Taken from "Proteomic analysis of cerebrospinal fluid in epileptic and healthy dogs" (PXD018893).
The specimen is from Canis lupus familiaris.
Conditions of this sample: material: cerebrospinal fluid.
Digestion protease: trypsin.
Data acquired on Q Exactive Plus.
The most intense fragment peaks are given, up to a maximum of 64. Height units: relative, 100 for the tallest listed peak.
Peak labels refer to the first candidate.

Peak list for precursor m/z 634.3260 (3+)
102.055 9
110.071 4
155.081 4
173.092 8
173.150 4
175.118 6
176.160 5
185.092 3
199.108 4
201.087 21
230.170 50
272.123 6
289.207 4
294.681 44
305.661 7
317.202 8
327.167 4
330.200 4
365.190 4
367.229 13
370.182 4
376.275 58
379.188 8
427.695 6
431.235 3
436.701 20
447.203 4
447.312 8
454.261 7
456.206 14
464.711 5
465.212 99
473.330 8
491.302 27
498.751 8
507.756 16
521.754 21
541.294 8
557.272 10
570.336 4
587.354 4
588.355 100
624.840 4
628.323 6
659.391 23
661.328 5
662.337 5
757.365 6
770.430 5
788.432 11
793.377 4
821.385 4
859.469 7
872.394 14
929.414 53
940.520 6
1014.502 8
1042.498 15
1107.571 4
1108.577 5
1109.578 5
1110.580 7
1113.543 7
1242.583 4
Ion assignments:
- 376.275: y1 +K(+229.16)
- 491.302: y2 +D
- 588.355: y3 +P
- 294.681: y3²⁺
- 659.391: y4 +A
- 330.200: y4²⁺
- 788.432: y5 +E
- 859.469: y6 +A
- 367.229: b1 +(+229.16)-H
- 454.261: b2 +S
- 541.294: b3 +S
- 628.323: b4 +S
- 757.365: b5 +E
- 379.188: b5²⁺
- 872.394: b6 +D
- 436.701: b6²⁺
- 929.414: b7 +G
- 465.212: b7²⁺
- 1042.498: b8 +L
- 521.754: b8²⁺
- 1113.543: b9 +A
- 557.272: b9²⁺
- 1242.583: b10 +E
- 770.430: y5-H2O
- 305.661: b4-H2O²⁺
- 370.182: b5-H2O²⁺
- 427.695: b6-H2O²⁺
- 456.206: b7-H2O²⁺
- 1014.502: a8
- 173.092: int. AE-CO
- 201.087: int. AE
- 272.123: int. AEA
- 102.055: immonium E
- 110.071: immonium H
- 230.170: tag ion
Proposed peptide: (+229.16)-HSSSEDGLAEAPDK(+229.16) (99%)
Elemental formula: C74[13C]8H131N19[15N]2O30; Theoretical neutral mass: 1899.9580 Da; Error: -1.0 ppm; Explained intensity: 82%; Neutral mass: 1899.956 Da; Residues whose order the peaks leave open: none